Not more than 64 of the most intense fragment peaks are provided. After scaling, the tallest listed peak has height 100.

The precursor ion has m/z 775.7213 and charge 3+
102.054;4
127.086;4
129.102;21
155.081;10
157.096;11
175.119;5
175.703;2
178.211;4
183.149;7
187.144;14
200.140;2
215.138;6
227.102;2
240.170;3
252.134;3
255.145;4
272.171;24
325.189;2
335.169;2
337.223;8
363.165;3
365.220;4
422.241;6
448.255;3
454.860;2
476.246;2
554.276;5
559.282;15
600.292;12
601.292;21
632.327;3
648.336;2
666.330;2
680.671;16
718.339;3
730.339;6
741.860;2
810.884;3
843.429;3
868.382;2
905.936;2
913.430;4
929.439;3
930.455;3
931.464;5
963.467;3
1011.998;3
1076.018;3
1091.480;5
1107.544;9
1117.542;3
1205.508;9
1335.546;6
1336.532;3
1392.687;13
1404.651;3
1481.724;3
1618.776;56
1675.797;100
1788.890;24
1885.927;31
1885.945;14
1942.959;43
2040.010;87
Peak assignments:
1675.797 y16
2040.010 y20
1618.776 y15
1942.959 y19
1788.890 y17
272.171 y2
601.292 b12-17^2+
129.102 a2
680.671 y20^3+
559.282 y5
1885.945 y18
1392.687 y13
157.096 b2
155.081 internal PG
1107.544 y11
422.241 internal PGPLG
554.276 y11^2+
175.119 y1
255.145 y2-17
127.086 internal PG-28
102.054 E immonium
365.220 internal PGPL
913.430 y9
963.467 y19-17^2+
1076.018 b22^2+
252.134 internal PGP
1011.998 y20-17^2+
632.327 y12^2+
325.189 internal GPLG
227.102 internal EP
Candidate: GVEPGPLGPEERPPPAADASEPR 0.99
Modified residues: none | Error: +1.0 ppm | Bonds covered: 14 of 22 | Precursor neutral mass: 2324.142 Da | Order taken from the database: G1-V2, P9-E10, P15-D18, A19-E21

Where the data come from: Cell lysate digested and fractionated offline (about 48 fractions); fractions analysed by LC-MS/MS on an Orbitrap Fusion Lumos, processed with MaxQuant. Digestion was done with trypsin. Measurements were performed with Orbitrap Fusion Lumos as the instrument.